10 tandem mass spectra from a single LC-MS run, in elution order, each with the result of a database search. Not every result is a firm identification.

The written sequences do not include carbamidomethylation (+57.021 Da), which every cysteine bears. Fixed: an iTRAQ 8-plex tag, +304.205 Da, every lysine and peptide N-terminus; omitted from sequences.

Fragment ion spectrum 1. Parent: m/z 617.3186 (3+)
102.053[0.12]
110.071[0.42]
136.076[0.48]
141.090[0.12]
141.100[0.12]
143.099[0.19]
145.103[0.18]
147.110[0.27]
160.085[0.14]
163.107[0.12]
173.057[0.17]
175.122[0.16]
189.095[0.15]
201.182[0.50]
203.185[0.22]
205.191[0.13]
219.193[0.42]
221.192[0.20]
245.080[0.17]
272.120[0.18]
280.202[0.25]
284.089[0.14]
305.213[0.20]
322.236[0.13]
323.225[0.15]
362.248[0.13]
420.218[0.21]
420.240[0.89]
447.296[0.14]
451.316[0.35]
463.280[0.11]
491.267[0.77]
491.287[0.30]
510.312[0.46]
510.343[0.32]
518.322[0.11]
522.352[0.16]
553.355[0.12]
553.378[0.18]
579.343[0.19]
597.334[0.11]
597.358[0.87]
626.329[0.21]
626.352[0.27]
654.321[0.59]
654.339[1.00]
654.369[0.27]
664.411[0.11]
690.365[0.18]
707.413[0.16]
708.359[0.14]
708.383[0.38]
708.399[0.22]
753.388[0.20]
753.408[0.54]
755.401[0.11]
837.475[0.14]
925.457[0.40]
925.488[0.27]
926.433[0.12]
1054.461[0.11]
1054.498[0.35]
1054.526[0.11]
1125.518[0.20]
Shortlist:
1. DFSVDGCQWK	weak
Explained peaks:
305.213  tag ion
420.240  b1
451.316  y1
654.339  b3
753.408  b4
925.457  b6
925.488  y4

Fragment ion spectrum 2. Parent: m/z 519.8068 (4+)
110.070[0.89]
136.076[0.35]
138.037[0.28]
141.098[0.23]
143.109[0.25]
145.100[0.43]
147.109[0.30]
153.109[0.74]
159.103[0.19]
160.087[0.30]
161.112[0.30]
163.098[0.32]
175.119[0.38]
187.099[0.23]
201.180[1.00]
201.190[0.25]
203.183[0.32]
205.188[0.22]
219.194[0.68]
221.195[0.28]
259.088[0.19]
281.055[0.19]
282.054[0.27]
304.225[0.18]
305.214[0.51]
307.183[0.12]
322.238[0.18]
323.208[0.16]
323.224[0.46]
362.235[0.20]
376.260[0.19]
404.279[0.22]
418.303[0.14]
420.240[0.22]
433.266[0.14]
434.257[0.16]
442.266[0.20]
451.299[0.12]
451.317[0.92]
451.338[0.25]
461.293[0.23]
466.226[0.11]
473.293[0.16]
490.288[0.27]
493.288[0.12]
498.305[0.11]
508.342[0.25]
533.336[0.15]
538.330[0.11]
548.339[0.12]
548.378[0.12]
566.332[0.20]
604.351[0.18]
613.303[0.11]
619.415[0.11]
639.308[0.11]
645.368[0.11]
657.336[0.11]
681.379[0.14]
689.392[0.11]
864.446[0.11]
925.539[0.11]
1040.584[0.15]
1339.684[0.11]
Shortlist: none found

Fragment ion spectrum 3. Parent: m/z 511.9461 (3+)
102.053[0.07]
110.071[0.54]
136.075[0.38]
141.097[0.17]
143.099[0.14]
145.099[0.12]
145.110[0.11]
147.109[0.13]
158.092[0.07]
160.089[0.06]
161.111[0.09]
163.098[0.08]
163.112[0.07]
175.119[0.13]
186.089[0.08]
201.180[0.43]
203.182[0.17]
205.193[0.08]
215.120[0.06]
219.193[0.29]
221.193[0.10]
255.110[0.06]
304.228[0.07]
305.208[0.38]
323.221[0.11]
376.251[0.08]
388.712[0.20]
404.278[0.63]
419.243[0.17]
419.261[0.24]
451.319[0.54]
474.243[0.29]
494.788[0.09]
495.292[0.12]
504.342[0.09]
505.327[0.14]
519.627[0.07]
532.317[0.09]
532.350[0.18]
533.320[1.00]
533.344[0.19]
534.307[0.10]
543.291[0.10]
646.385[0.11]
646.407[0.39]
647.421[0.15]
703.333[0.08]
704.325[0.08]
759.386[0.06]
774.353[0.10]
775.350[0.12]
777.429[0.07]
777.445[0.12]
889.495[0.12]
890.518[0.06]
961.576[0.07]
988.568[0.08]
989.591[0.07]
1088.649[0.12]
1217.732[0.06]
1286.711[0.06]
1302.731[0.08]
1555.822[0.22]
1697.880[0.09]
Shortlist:
1. LDAGDIVSFHR	very weak
Explained peaks:
110.071  immonium H
158.092  y1-NH3
175.119  y1
505.327  a2
533.320  b2
889.495  b6
988.568  b7

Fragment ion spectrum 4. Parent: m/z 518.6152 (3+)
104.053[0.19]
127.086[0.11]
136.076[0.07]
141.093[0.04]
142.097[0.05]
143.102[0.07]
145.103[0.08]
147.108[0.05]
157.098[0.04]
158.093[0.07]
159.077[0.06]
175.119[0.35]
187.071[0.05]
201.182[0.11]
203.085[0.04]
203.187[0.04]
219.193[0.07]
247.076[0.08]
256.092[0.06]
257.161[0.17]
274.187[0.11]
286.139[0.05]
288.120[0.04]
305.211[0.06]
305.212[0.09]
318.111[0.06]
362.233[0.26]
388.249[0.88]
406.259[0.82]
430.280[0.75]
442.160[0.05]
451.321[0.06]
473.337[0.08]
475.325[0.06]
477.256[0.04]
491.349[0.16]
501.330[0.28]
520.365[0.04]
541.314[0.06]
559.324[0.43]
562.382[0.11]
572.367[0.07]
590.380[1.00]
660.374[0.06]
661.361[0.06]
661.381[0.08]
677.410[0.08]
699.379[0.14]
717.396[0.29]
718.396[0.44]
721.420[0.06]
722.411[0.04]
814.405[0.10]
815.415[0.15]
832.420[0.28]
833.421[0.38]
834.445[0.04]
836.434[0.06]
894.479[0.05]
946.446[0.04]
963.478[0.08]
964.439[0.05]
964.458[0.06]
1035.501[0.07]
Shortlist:
1. TIAMDGTEGVVR isolated at M+1	strong
Chemical formula: C58[13C]7H113N18[15N]O22S
Explained peaks:
104.053  immonium M
157.098  internal GV
158.093  y1-NH3
159.077  internal GT
175.119  y1
187.071  internal EG
203.085  internal AM
247.076  internal MD
257.161  y2-NH3
274.187  y2
286.139  internal EGV
288.120  internal GTE
305.212  tag ion
318.111  internal AMD
406.259  b1
430.280  y4
491.349  a2
501.330  b2-H2O
541.314  y5-H2O
559.324  y5
562.382  a3
572.367  b3-H2O
590.380  b3
660.374  y6
661.381  y6 M+1
699.379  y7-H2O
717.396  y7
718.396  y7 M+1
721.420  b4
814.405  y8-H2O
815.415  y8-H2O M+1
832.420  y8
833.421  y8 M+1
836.434  b5
946.446  y9-NH3

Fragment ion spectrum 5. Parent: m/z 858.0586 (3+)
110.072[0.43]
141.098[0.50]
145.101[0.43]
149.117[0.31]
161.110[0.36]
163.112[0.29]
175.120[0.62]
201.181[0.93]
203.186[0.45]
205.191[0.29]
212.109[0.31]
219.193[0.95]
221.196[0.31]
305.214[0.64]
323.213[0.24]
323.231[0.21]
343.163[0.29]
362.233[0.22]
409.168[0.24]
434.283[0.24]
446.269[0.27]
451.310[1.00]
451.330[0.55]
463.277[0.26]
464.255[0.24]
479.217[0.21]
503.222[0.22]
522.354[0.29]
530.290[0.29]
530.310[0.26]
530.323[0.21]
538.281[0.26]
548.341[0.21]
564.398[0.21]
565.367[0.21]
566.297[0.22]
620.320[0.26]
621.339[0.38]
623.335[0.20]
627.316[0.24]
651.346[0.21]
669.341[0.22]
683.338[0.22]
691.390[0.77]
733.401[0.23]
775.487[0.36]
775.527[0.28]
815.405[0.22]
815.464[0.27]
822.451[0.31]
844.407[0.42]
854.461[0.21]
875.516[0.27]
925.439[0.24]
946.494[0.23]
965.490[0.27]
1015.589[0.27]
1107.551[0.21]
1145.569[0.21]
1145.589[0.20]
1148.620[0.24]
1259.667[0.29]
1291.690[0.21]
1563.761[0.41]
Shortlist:
1. SASAGATM[Oxidation]PPGSPSGSDASDCSVR	very weak
2. ARDYNQGGSRCGGM[Oxidation]HGDGGGSR	very weak
Explained peaks for the first candidate:
175.120  y1
305.214  tag ion
463.277  b2
621.339  b4

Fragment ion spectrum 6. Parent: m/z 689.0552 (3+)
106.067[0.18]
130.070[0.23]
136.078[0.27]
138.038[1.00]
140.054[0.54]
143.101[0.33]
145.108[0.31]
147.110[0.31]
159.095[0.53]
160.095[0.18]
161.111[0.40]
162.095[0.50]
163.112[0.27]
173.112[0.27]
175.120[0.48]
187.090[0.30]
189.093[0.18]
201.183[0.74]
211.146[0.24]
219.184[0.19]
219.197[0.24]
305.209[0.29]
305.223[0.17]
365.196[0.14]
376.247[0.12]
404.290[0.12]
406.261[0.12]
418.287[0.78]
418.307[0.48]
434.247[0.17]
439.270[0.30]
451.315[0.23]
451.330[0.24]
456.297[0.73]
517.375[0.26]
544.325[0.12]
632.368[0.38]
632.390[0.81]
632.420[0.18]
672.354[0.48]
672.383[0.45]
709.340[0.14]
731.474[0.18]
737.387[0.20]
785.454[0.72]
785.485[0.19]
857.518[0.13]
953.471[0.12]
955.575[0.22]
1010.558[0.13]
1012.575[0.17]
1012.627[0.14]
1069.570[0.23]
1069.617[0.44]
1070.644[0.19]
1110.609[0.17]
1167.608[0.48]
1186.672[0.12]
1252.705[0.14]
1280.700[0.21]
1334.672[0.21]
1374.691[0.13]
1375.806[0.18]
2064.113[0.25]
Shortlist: no confident match

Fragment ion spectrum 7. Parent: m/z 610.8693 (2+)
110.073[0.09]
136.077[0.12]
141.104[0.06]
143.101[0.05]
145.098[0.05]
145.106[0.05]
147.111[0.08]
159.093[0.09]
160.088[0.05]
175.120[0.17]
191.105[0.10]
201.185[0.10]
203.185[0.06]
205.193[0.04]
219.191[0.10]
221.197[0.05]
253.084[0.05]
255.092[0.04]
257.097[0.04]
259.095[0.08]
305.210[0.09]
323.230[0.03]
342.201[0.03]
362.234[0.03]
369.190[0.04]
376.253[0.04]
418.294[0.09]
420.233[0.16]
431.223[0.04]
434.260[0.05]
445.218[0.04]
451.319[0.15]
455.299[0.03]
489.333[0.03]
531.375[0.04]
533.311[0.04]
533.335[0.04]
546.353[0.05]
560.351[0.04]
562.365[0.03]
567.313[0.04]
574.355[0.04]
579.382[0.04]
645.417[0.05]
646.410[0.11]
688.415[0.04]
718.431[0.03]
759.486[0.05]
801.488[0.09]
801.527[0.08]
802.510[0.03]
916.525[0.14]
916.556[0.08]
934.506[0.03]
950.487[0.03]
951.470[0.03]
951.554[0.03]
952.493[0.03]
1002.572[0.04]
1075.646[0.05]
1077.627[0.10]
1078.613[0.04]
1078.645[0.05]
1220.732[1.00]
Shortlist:
1. DLLLWTR	moderate
Explained peaks:
159.093  immonium W
175.120  y1
305.210  tag ion
420.233  b1
445.218  y3-NH3
646.410  b3
688.415  y5
759.486  b4
801.488  y6
1220.732  precursor

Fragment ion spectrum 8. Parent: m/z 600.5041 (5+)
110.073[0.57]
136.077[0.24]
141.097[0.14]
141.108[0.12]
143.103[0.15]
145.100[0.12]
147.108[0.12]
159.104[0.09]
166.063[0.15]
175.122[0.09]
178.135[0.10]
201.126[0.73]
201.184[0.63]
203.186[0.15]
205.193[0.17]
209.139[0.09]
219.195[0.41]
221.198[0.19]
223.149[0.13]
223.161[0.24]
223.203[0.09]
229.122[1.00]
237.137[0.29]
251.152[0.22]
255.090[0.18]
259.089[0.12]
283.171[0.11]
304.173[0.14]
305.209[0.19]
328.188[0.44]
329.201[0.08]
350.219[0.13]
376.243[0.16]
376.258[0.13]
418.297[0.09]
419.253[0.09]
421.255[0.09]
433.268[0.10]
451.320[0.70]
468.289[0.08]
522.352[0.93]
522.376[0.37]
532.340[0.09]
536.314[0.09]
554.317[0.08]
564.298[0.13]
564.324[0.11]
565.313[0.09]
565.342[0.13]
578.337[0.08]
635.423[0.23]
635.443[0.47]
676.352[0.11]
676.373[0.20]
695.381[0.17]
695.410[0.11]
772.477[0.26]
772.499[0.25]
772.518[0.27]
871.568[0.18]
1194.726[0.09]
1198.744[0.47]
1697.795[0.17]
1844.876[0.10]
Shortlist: no confident match

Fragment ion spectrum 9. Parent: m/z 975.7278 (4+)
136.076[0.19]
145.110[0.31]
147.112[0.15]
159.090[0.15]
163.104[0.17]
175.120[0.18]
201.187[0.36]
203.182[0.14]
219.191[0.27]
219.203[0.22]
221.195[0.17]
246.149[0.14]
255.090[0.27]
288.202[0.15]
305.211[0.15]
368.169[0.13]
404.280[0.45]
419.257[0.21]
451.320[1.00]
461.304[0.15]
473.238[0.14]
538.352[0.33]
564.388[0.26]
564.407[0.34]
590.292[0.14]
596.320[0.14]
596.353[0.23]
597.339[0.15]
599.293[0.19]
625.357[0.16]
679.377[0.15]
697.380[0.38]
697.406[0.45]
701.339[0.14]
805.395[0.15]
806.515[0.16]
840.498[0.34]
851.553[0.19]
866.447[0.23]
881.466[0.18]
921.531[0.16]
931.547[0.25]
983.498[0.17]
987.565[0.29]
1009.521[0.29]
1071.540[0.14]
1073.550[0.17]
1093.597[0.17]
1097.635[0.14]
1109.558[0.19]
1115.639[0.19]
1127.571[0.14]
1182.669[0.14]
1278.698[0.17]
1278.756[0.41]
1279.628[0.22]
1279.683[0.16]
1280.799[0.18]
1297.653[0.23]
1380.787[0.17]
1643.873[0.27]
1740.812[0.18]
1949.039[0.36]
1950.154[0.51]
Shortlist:
1. SGFTPSQTETGNDMFSSLSSQQYQFGGFQK	weak
Explained peaks:
136.076  immonium Y
305.211  tag ion
451.320  y1
679.377  b4-H2O
697.380  b4
840.498  y5
881.466  b6
987.565  y6
1009.521  b7
1278.698  y8

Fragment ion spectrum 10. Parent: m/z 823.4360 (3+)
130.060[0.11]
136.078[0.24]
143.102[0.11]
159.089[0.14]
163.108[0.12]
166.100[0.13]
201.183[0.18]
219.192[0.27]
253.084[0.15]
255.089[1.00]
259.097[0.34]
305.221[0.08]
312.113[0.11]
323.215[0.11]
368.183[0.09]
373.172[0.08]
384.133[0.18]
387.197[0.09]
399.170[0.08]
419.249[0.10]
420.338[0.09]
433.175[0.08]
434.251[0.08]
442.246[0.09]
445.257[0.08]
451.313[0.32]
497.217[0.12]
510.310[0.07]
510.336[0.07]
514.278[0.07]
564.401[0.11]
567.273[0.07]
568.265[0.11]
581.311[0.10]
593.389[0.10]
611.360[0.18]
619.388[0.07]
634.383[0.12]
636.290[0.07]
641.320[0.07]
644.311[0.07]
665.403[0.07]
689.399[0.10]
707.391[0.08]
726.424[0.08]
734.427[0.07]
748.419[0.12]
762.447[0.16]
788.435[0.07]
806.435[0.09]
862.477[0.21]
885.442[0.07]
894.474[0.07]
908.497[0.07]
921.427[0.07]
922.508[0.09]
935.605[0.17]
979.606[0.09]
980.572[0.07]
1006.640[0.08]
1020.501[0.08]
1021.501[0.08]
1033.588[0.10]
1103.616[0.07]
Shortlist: none found

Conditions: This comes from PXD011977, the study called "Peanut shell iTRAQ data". The origin of the sample is Arachis hypogaea. Recorded for this sample: run type: fraction series; material: shell; extract: high-pH reversed-phase peptide fraction; itraq channels: mixed treatment conditions. Protease used: trypsin. Data were collected on TripleTOF 5600.